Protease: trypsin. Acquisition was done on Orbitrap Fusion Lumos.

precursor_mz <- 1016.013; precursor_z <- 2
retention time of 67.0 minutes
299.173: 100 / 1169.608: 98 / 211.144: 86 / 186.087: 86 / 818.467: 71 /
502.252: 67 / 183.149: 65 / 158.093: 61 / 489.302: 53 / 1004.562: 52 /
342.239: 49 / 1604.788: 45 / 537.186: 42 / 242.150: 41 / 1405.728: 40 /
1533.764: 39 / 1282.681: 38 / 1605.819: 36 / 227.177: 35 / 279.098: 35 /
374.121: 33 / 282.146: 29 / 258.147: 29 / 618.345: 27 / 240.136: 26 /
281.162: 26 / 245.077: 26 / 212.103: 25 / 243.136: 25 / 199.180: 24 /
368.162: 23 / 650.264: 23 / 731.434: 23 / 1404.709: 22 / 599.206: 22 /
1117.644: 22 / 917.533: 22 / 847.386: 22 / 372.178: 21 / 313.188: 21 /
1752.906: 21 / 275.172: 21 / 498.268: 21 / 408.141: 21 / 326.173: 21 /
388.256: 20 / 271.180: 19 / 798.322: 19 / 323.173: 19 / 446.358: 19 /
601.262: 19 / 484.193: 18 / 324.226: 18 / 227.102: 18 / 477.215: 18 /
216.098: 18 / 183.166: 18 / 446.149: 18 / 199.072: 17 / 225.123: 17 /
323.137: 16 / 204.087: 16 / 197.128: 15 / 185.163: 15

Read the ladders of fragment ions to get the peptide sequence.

Converting the precursor at m/z 1016.013 (2+) to neutral mass gives 2030.011 Da.

The y series goes from the C-terminus, and its starting value is water plus a proton (19.018):
y2 275.172: +256.154 = a gap that could be K + Q
y3 388.256: +113.084 = L/I
y4 489.302: +101.046 = T
y5 618.345: +129.043 = E
y6 731.434: +113.089 = L/I
y7 818.467: +87.033 = S
y8 917.533: +99.066 = V
y9 1004.562: +87.029 = S
y10 1117.644: +113.082 = L/I
y? 1404.709: +287.065 = a gap, left open
y? 1533.764: +129.055 = E
y? 1604.788: +71.024 = A
How far from the last y ion to MH+? 426.23 = a gap, left open

The b-ion series, read from the N-terminus, with a start of 1.007 (one proton):
b2 186.087: +185.080 = a gap that could be A + N, or G + Q
b3 299.173: +113.086 = L/I
b5 498.268: +199.095 = a gap that could be A + Q

The complement of y 1604.788 lies 128.07 from b 299.173: Q

Together the steps give [gap 185.080]LQAE[gap 287.065]LSVSLETL[gap 256.154], with each open stretch written as its mass. Any L could be I.

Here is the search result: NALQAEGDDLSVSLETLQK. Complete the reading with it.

The gap of 185.080 is NA, calculated 185.080.
The gap of 287.065 is GDD, calculated 287.075.
The gap of 256.154 is QK, calculated 256.154.
Calculated mass 2030.017 Da; observed 2030.011 Da.

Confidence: probable
Fragment matches: 275.172 = y2 | 388.256 = y3 | 489.302 = y4 | 618.345 = y5 | 731.434 = y6 | 818.467 = y7 | 917.533 = y8 | 1004.562 = y9 | 1117.644 = y10 | 1404.709 = y13 | 1533.764 = y14 | 1604.788 = y15 | 186.087 = b2 | 299.173 = b3 | 498.268 = b5 | 258.147 = y2-NH3 | 281.162 = b3-H2O | 282.146 = b3-NH3 | 158.093 = a2 | 271.180 = a3 | 313.188 = int. ALQ